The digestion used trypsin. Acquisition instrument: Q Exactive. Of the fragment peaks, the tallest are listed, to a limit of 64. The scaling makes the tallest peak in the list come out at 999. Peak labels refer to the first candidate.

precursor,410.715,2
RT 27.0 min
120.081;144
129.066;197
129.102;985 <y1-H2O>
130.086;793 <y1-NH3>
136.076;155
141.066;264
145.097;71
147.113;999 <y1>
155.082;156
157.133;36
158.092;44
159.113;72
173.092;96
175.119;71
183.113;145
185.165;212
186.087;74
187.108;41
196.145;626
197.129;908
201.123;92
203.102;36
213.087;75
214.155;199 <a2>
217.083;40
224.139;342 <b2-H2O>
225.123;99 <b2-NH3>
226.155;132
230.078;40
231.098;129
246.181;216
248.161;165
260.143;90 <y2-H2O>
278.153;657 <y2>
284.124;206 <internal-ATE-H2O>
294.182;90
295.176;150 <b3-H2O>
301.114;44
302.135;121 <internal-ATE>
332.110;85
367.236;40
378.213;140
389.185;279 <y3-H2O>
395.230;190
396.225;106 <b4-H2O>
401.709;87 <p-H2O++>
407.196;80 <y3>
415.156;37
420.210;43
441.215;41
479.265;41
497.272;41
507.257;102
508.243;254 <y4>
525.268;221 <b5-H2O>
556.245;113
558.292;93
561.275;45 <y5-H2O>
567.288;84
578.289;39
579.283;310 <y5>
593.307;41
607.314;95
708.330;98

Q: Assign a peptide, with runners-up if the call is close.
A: QLATEMK
Certainty: high